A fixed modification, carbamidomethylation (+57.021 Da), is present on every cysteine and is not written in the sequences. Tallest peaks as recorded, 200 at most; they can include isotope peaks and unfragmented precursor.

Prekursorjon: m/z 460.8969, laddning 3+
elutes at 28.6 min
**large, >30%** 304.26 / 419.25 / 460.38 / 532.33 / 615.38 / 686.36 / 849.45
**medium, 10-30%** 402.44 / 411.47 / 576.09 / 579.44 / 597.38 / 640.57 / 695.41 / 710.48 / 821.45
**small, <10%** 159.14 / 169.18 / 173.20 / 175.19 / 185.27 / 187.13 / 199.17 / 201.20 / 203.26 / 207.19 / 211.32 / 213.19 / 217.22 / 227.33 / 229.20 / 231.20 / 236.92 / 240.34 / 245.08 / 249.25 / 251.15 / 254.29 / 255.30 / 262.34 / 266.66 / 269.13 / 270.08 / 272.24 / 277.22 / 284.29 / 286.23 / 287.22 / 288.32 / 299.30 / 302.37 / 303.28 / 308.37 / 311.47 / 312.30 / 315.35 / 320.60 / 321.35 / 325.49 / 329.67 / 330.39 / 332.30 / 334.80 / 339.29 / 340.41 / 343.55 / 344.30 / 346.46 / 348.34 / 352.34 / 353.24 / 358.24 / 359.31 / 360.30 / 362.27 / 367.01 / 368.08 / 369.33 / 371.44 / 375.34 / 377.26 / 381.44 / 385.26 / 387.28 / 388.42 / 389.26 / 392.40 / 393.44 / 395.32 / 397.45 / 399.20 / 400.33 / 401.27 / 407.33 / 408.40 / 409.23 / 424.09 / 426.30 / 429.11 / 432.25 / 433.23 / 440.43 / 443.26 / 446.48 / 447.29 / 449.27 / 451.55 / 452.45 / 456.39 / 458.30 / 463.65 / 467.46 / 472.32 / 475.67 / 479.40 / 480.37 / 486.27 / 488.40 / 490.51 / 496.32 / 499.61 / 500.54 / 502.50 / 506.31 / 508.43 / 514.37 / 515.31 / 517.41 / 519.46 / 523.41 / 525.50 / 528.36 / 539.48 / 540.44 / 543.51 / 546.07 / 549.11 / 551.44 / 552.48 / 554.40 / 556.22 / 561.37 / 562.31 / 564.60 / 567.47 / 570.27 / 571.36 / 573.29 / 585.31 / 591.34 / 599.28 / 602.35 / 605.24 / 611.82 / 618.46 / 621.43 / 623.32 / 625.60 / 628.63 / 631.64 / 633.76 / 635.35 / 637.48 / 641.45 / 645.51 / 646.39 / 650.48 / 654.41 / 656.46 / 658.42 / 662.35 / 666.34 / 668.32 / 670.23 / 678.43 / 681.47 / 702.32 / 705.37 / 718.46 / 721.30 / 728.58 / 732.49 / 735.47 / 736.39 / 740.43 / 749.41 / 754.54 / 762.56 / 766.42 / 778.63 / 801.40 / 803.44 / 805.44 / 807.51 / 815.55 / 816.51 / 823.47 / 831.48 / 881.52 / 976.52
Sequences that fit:
1) TERLDAYLDER (0.99)
Chemical formula: C58H93N17O22 | Theoretical neutral mass: 1379.6681 Da | Intensity explained: 48% | Cleavages seen: 10 of 10 | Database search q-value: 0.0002 | Stretches of unproven order: none
Fragment assignments: 175.19 y1, 304.26 y2, 419.25 y3, 532.33 y4, 695.41 y5, 766.42 y6, 881.52 y7, 576.09 y9++, 640.57 y10++, 231.20 b2, 387.28 b3, 615.38 b5, 686.36 b6, 849.45 b7, 514.37 y4-H2O, 597.38 b5-H2O, 821.45 a7, 388.42 b3 isotope

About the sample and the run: Sample conditions: run type: fraction series; organism: Candidatus Nanohaloarchaeum antarcticus with Halorubrum lacusprofundi (enrichment co-culture); material: cells (whole cell protein extract); extract: SDS-PAGE gel slice, in-gel trypsin digest; fraction: gel slice 52-95 kDa. Digestion of the proteins employed trypsin. The peptides were measured on Orbitrap Fusion Lumos. Fragment tolerance: 0.5 m/z.